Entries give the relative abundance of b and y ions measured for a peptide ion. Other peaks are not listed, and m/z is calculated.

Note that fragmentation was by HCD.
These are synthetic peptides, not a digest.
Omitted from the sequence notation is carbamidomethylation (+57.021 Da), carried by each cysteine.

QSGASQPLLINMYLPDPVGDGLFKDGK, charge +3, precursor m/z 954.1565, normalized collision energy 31
147.113|4 = y(1)
204.134|17 = y(2)
216.098|34 = b(2)
273.119|9 = b(3)
319.161|11 = y(3)
344.156|15 = b(4)
431.188|14 = b(5)
447.256|13 = y(4)
468.743|4 = y(9)²⁺
518.277|1 = y(10)²⁺
559.247|17 = b(6)
566.803|63 = y(11)²⁺
594.325|15 = y(5)
624.317|8 = y(12)²⁺
656.300|2 = b(7)
672.843|46 = y(13)²⁺
707.409|3 = y(6)
729.385|12 = y(14)²⁺
764.430|39 = y(7)
769.384|9 = b(8)
810.917|2 = y(15)²⁺
876.437|2 = y(16)²⁺
879.457|7 = y(8)
882.468|16 = b(9)
933.459|9 = y(17)²⁺
936.479|37 = y(9)
990.001|5 = y(18)²⁺
995.552|6 = b(10)
1035.547|5 = y(10)
1046.543|5 = y(19)²⁺
1109.595|11 = b(11)
1132.600|77 = y(11)
1151.611|29 = y(21)²⁺
1240.635|7 = b(12)
1247.627|9 = y(12)
1323.186|3 = y(25)²⁺
1344.679|100 = y(13)
1357.678|2 = b(26)²⁺
1403.699|4 = b(13)
1457.763|16 = y(14)
1620.827|8 = y(15)
1751.867|2 = y(16)
1865.910|4 = y(17)

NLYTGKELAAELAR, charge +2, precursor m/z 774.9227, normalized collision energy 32
175.119|22 = y(1)
228.134|52 = b(2)
246.156|3 = y(2)
359.240|12 = y(3)
391.198|39 = b(3)
488.283|14 = y(4)
492.245|4 = b(4)
500.793|3 = y(9)²⁺
529.304|6 = y(10)²⁺
559.320|19 = y(5)
579.828|32 = y(11)²⁺
630.357|33 = y(6)
652.348|12 = b(12)²⁺
661.359|76 = y(12)²⁺
717.901|10 = y(13)²⁺
743.441|48 = y(7)
806.404|6 = b(7)
872.484|76 = y(8)
919.488|4 = b(8)
1000.579|25 = y(9)
1057.600|94 = y(10)
1158.648|100 = y(11)
1321.711|45 = y(12)

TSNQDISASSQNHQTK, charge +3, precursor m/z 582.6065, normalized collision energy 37
147.113|20 = y(1)
189.087|54 = b(2)
248.160|32 = y(2)
257.143|4 = y(4)²⁺
303.130|11 = b(3)
314.164|3 = y(5)²⁺
376.219|23 = y(3)
378.193|2 = y(6)²⁺
421.709|20 = y(7)²⁺
431.188|8 = b(4)
465.225|53 = y(8)²⁺
500.744|43 = y(9)²⁺
513.278|43 = y(4)
544.260|97 = y(10)²⁺
546.215|13 = b(5)
600.802|32 = y(11)²⁺
627.321|41 = y(5)
658.315|21 = y(12)²⁺
659.299|6 = b(6)
722.345|6 = y(13)²⁺
749.829|2 = b(14)²⁺
755.379|20 = y(6)
779.366|5 = y(14)²⁺
800.353|2 = b(15)²⁺
817.369|2 = b(8)
842.411|55 = y(7)
929.444|89 = y(8)
1000.481|51 = y(9)
1087.513|100 = y(10)
1200.597|15 = y(11)
1315.624|15 = y(12)

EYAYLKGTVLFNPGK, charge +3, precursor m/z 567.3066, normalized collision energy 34
147.113|9 = y(1)
204.134|13 = y(2)
208.119|1 = y(4)²⁺
293.113|5 = b(2)
301.187|100 = y(3)
338.195|2 = y(6)²⁺
364.150|2 = b(3)
415.230|27 = y(4)
530.811|14 = y(10)²⁺
562.298|46 = y(5)
587.353|4 = y(11)²⁺
668.885|4 = y(12)²⁺
675.382|33 = y(6)
704.403|9 = y(13)²⁺
774.451|5 = y(7)
875.499|4 = y(8)
932.520|24 = y(9)
1060.615|7 = y(10)

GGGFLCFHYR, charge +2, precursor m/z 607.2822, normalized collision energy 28
115.050|2 = b(2)
172.072|5 = b(3)
175.119|21 = y(1)
319.140|26 = b(4)
338.182|31 = y(2)
391.674|13 = y(5)²⁺
432.224|11 = b(5)
448.216|27 = y(6)²⁺
475.241|36 = y(3)
521.750|16 = y(7)²⁺
550.261|22 = y(8)²⁺
578.771|12 = y(9)²⁺
592.255|5 = b(6)
622.310|43 = y(4)
739.323|3 = b(7)
782.340|100 = y(5)
876.382|12 = b(8)
895.424|59 = y(6)
1039.445|4 = b(9)
1042.493|3 = y(7)
1099.514|3 = y(8)

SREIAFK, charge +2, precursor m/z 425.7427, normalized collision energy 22
147.113|49 = y(1)
294.181|17 = y(2)
365.218|7 = y(3)
478.302|2 = y(4)
486.267|7 = b(4)
557.304|58 = b(5)
607.345|2 = y(5)
704.373|100 = b(6)